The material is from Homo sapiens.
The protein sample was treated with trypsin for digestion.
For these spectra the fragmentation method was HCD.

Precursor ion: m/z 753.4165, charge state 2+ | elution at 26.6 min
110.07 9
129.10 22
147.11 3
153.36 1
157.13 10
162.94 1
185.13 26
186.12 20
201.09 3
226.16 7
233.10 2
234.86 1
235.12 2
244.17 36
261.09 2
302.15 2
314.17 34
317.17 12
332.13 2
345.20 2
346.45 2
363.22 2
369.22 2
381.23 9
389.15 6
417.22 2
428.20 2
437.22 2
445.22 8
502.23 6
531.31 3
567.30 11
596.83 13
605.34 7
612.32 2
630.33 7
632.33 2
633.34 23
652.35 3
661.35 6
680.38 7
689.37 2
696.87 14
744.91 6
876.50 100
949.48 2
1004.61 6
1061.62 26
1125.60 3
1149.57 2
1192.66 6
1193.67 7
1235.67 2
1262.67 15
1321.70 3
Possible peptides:
1. IAEMGKPVLGEHPK [near certain]
Chemical formula: C67H112N18O19S; Error: +7.5 ppm; Bond coverage: 11 of 13; Taxon: Homo sapiens
Fragment ions: imm H = 110.07 | y1-H2O+ = 129.10 | y1+ = 147.11 | a2+ = 157.13 | b2+ = 185.13 | GK internal = 186.12 | AE internal = 201.09 | y2-H2O+ = 226.16 | EM-CO internal = 233.10 | HP internal = 235.12 | y2+ = 244.17 | EM internal = 261.09 | b3+ = 314.17 | MGK internal = 317.17 | AEM internal = 332.13 | y3-H2O+ = 363.22 | y3+ = 381.23 | AEMG internal = 389.15 | a4+ = 417.22 | LGEH internal = 437.22 | b4+ = 445.22 | b5+ = 502.23 | y10++ = 531.31 | y5+ = 567.30 | y11++ = 596.83 | b6-H2O+ = 612.32 | b6+ = 630.33 | PVLGEH internal = 633.34 | y12-H2O++ = 652.35 | y12++ = 661.35 | y6+ = 680.38 | y13++ = 696.87 | precursor-NH3++ = 744.91 | y8+ = 876.50 | y9+ = 1004.61 | y10+ = 1061.62 | b11+ = 1125.60 | y11+ = 1192.66 | y11+ isotope = 1193.67 | b12+ = 1262.67 | y12+ = 1321.70